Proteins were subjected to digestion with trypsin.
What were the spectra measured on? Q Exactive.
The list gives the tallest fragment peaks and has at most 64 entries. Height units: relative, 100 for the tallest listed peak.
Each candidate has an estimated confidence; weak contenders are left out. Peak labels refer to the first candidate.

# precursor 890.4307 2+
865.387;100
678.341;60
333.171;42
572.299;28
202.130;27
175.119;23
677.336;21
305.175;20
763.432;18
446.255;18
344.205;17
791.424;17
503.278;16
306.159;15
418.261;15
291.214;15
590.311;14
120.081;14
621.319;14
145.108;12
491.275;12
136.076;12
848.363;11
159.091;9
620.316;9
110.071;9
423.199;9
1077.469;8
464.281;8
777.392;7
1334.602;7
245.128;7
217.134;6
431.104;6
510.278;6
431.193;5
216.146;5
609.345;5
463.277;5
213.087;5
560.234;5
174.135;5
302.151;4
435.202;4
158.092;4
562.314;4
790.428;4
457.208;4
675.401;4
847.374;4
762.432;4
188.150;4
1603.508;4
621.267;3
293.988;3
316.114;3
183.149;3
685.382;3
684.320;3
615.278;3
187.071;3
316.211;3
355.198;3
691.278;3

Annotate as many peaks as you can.
y1 +R at 175.119; y2 +M at 306.159; y3 +E at 435.202; y5 +GE at 621.267; y7 +PF at 865.387; y9 +PD at 1077.469; y12 +GSL at 1334.602; b1 +(+144.10)-G at 202.130; b2 +M at 333.171; b3 +I at 446.255; b4 +G at 503.278; b5 +S at 590.311; y1-NH3 at 158.092; y7-H2O at 847.374; y7-NH3 at 848.363; b5-H2O at 572.299; b6-H2O at 685.382; a1 at 174.135; a2 at 305.175; a3 at 418.261; a5 at 562.314; int. GE at 187.071; int. PD at 213.087; int. PF-CO at 217.134; int. PF at 245.128; int. MIG at 302.151; int. GEE at 316.114; int. GSLP at 355.198; int. PFGE at 431.193; int. PDPF at 457.208; int. PFGEE at 560.234; int. PFGEEM at 691.278; imm(F) at 120.081; cleaved tag at 145.108

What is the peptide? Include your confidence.
(+144.10)-GMIGSLPDPFGEEMR, 99%

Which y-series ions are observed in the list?
y1, y2, y3, y5, y7, y9 and y12.